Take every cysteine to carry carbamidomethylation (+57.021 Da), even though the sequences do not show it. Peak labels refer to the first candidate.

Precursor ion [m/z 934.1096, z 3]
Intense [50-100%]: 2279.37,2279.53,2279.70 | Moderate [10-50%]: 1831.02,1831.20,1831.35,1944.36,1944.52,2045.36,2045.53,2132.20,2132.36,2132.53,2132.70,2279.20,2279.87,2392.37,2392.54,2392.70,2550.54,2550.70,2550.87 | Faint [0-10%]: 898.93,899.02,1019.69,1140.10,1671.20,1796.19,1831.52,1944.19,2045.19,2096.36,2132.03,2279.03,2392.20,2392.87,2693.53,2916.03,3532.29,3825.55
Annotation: y(19) 2279.53; y(18) 2132.36; y(15) 1831.20; y(20) 2392.54; y(17) 2045.36; y(22) 2550.70; y(16) 1944.36; y(14) 1671.20; y(19)++ 1140.10
Call: SYGTIFSTLCSSEQIEEAHEWVVK
Probability: 90%
Molecular formula: C124H186N30O42S | Precursor mass error: +0.3 ppm | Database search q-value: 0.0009 | Protein: ribonucleoside-diphosphate reductase (nrdF, A0AAE2EI34) | Protein positions: 124-147 | Order not shown by the fragments: S1-Y2, G3-T4, S11-K24

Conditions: Species listed for the study: Mycoplasmoides genitalium G37 and Mycoplasma mycoides subsp. capri str. GM12. Conditions of this sample: strain: JCVI-Syn3A; material: membrane-enriched cell fraction; genotype: synthetic minimal genome; medium: SP4 medium with 3 mg/mL maltose; time: stationary phase; extract: trypsin/Lys-C digest, C18 cleanup. Proteolytic enzyme: trypsin. Mass spectrometer used: LTQ Orbitrap Velos Pro. Fragments were measured at unit resolution, so match them within 0.5 m/z.